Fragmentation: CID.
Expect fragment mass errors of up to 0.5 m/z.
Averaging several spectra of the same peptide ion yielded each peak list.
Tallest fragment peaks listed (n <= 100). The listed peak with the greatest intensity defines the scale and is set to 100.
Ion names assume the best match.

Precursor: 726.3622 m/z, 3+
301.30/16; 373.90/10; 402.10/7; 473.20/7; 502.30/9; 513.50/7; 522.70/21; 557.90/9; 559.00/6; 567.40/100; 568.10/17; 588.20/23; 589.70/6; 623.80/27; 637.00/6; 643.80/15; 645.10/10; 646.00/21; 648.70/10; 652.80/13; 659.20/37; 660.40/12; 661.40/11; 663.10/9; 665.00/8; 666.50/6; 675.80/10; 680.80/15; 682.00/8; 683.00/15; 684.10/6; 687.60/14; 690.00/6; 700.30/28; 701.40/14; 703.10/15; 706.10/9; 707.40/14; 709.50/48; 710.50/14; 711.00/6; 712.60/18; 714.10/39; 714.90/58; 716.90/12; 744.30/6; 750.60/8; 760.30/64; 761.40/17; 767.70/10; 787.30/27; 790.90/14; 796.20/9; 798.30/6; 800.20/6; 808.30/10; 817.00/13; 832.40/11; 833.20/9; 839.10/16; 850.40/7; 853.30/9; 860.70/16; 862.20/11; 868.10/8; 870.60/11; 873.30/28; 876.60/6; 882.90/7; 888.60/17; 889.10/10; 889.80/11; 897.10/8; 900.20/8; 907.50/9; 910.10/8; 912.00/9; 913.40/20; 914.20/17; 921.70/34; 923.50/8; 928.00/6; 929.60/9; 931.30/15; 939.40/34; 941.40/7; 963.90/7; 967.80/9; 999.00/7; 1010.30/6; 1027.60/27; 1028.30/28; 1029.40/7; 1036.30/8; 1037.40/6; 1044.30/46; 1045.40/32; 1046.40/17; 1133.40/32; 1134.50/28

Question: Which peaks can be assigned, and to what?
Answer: 402.10 is y4; 473.20 is y5 +A; 588.20 is y6 +D; 659.20 is y7 +A; 760.30 is y8 +T; 873.30 is y9 +I; 1133.40 is y11 +PY; 567.40 is y11²⁺; 623.80 is y12²⁺ +L; 680.80 is y13²⁺ +N; 931.30 is b9; 1044.30 is b10 +L; 522.70 is b10²⁺; 652.80 is b12²⁺ +PY; 709.50 is b13²⁺ +I; 939.40 is b18²⁺; 800.20 is b8-NH3; 761.40 is y8 13C; 1134.50 is y11 13C

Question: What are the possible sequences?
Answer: SSAQQTDVNLPYITADATGPK, 0.99

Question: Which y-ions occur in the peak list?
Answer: y4, y5, y6, y7, y8, y9, y11, y12 and y13.